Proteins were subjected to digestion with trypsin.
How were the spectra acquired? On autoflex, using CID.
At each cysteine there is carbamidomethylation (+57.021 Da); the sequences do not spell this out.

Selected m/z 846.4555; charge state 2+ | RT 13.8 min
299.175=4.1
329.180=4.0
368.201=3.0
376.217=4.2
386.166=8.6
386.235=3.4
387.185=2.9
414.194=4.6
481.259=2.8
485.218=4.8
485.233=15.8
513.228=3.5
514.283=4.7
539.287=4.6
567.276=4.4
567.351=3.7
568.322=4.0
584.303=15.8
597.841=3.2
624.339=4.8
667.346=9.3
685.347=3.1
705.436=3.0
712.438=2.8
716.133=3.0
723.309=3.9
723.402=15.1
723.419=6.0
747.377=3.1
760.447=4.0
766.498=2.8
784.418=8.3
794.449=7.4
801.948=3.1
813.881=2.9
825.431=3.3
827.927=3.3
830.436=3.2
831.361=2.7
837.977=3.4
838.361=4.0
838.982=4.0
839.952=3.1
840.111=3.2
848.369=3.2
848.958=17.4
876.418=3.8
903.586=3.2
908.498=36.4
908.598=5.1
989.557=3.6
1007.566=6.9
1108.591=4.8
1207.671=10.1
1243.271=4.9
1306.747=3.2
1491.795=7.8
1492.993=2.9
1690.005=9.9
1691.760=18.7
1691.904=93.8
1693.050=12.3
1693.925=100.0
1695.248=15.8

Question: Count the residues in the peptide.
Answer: The peptide is 17 residues long.

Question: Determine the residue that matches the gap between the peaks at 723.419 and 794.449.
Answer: Delta = 71.030; match: alanine (A) (residue mass 71.037).

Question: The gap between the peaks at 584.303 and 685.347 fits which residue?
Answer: gap=101.044; residue=threonine (T); residue mass=101.048

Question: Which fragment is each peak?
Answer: 376.217 -> y4; 386.166 -> b4; 414.194 -> internal-QADV; 485.233 -> b5; 567.276 -> b6-NH3; 584.303 -> b6; 667.346 -> b7-H2O; 685.347 -> b7; 723.419 -> y7; 784.418 -> b8; 794.449 -> y8; 908.498 -> y9; 989.557 -> y10-H2O; 1007.566 -> y10; 1108.591 -> y11; 1207.671 -> y12; 1306.747 -> y13; 1691.904 -> p

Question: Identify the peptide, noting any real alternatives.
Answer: AQADVVTVNAPLHAGTK
Certainty: 0.99

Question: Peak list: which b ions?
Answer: b4, b5, b6, b7 and b8.

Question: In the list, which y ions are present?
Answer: y4, y7, y8, y9, y10, y11, y12 and y13.